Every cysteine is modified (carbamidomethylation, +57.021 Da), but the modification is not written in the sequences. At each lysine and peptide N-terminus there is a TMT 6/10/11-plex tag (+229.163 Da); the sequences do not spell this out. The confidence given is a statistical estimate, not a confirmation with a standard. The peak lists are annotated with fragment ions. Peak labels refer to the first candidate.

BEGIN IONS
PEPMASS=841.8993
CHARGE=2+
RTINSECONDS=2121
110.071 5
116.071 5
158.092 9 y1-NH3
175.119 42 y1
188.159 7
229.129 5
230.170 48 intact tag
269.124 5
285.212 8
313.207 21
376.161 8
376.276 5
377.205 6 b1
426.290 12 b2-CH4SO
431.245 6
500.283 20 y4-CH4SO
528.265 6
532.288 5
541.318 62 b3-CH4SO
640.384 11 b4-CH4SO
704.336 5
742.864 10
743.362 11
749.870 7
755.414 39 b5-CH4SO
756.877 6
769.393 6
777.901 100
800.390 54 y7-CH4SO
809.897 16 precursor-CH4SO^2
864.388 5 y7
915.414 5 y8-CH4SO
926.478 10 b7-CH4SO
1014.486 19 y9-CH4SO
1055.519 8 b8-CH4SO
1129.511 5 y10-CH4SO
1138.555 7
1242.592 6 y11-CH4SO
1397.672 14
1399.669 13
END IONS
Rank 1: M[Oxidation]LDVDGNEM[Oxidation]IER, probability 0.90
Modified residues: oxidation on M1 and oxidation on M9
Elemental formula: C65[13C]4H116N17[15N]O26S2
Explained intensity: 59%
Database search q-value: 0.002
Protein's organism: Mus musculus
Observed mass: 1681.784 Da
Residues whose order the peaks leave open: L2-D5, G6-E11

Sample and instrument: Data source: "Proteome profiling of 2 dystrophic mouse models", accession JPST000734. The sample comes from Mus musculus. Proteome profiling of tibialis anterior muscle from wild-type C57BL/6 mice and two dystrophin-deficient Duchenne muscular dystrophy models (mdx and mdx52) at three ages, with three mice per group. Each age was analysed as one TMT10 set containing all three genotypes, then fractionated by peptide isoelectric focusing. Sample conditions: strain: C57BL/6 background; material: tibialis anterior muscle; health: mixed: healthy and Duchenne muscular dystrophy models; time: 16 weeks of age; multiplexed genotypes: wild type, mdx, mdx52 (3 mice each); fraction: IEF fraction 09. The protease here was trypsin. The instrument in this experiment was Q Exactive; ions were fragmented by HCD.